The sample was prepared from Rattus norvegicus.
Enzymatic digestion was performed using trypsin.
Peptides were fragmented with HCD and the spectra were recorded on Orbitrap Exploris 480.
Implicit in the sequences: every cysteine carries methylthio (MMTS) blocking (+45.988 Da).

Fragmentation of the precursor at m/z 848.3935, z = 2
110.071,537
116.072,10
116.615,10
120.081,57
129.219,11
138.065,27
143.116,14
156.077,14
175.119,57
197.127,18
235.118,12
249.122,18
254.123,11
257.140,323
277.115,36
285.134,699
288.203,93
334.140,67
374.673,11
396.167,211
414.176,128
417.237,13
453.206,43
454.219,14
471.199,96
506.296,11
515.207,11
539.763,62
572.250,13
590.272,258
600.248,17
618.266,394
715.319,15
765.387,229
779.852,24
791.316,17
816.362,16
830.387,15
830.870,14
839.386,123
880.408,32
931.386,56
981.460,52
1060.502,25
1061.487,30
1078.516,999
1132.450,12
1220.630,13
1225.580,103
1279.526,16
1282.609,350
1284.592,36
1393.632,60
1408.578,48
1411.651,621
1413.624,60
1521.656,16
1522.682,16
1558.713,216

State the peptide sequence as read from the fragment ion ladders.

With m/z 848.3935 and charge 2+, the precursor has a neutral mass of 1694.772 Da.

y series, reading in from the C-terminus, initial value water plus a proton (19.018):
y1 175.119: +156.101 = R
y2 288.203: +113.084 = L/I
y3 417.237: +129.034 = E
y? 765.387: +348.150 = residues not identified by this step
y? 880.408: +115.021 = D
y? 981.460: +101.052 = T
y? 1078.516: +97.056 = P
y? 1225.580: +147.064 = F
y? 1282.609: +57.029 = G
y? 1411.651: +129.042 = E
y? 1558.713: +147.062 = F
Mass difference, last y ion to MH+: 137.07 = H

The b ions, taken from the N-terminus, build up from a proton (1.007):
b2 285.134: +284.127 = possibly F + H (order not shown)
b3 414.176: +129.042 = E
b4 471.199: +57.023 = G
b5 618.266: +147.067 = F
b6 715.319: +97.053 = P
b7 816.362: +101.043 = T
b8 931.386: +115.024 = D
b10 1132.450: +201.064 = possibly N + S (order not shown)
b11 1279.526: +147.076 = F
b12 1408.578: +129.052 = E
b13 1521.656: +113.078 = L/I
Remaining mass between the last b ion and MH+ - H2O: 156.11 = R

That gives HFEGFPTD[gap 201.064]FELR; these steps do not settle the rest. L stands for leucine or isoleucine, which have the same mass.

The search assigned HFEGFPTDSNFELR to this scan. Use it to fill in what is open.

The gap of 201.064 is SN, calculated 201.075.
The peptide's calculated mass is 1694.769 Da.

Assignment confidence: confident, 99%
Ion assignments: 1078.516 [y9]; 285.134 [b2]; 1411.651 [y12]; 110.071 [Imm-H]; 618.266 [b5]; 1282.609 [y11]; 257.140 [a2]; 590.272 [a5]; 765.387 [y6]; 1558.713 [y13]; 396.167 [b3-H2O]; 414.176 [b3]; 839.386 [precursor-H2O(2+)]; 1225.580 [y10]; 471.199 [b4]; 288.203 [y2]; 334.140 [int(FEG)]; 539.763 [y9(2+)]; 1393.632 [y12-H2O]; 175.119 [y1]; 120.081 [Imm-F]; 931.386 [b8]; 981.460 [y8]; 1408.578 [b12]; 277.115 [int(FE)]; 880.408 [y7]; 1061.487 [y9-NH3]; 1060.502 [y9-H2O]; 779.852 [y13(2+)]; 249.122 [int(FE-CO)]; 600.248 [b5-H2O]; 1279.526 [b11]; 1521.656 [b13]; 816.362 [b7]; 715.319 [b6]; 417.237 [y3]; 1132.450 [b10]; 515.207 [int(PTDSN)]